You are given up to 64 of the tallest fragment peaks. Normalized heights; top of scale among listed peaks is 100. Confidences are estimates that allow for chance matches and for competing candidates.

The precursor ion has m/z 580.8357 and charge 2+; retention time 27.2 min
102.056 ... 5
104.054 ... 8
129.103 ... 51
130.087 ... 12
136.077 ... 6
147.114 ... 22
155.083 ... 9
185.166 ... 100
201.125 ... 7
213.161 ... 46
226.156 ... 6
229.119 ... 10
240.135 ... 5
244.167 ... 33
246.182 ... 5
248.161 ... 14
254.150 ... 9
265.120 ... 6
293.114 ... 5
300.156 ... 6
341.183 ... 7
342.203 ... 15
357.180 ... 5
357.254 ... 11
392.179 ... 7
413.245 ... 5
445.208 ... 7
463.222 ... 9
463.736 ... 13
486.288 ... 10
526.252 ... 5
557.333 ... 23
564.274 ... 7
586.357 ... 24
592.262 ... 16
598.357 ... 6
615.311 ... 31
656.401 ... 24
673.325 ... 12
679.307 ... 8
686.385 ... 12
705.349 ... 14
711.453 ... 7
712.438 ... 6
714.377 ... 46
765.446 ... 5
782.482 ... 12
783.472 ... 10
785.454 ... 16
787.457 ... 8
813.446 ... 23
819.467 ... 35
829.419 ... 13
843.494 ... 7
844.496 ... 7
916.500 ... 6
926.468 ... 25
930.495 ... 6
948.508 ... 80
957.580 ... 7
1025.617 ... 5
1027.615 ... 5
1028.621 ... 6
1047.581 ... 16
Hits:
  IVEYVAELPK (0.99)
Formula: C55H89N11O16
Error: +6.9 ppm
Matched intensity: 54%
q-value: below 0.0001
Protein's organism: Nitratidesulfovibrio vulgaris
Measured neutral mass: 1159.657 Da
Interpreted peaks: 185.17 = a2, 948.51 = y8, 129.10 = y1-H2O, 213.16 = b2, 819.47 = y7, 244.17 = y2, 656.40 = y6, 557.33 = y5, 147.11 = y1, 1047.58 = y9, 342.20 = b3, 130.09 = y1-NH3, 357.25 = y3, 229.12 = int VE, 463.22 = int EYVA, 201.13 = int VE-CO, 930.50 = y8-H2O, 300.16 = int VAE, 136.08 = imm. Y, 226.16 = y2-H2O, 265.12 = int EY-CO, 293.11 = int EY, 102.06 = imm. E, 413.25 = int VAEL
Probable second peptide in the scan: LRSEEVVPGVFYDTK, 3+, precursor 580.31. Ions: 248.16 = y2, 526.25 = y4, 615.31 = b5, 673.33 = y5, 714.38 = b6, 813.45 = b7, 829.42 = y7, 926.47 = y8

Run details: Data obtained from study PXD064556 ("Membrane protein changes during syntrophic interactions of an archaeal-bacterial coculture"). Species listed for the study: Nitratidesulfovibrio vulgaris str. Hildenborough and Methanococcus maripaludis S2. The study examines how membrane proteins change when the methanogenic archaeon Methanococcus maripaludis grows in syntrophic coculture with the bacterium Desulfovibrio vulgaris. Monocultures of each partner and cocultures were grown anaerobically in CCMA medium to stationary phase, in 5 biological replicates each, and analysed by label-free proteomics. The sample: material: whole cells; medium: CCMA medium, anaerobic, 37 °C; time: stationary phase. The proteins were cleaved with trypsin. Instrument: Orbitrap Exploris 480; fragmentation: HCD.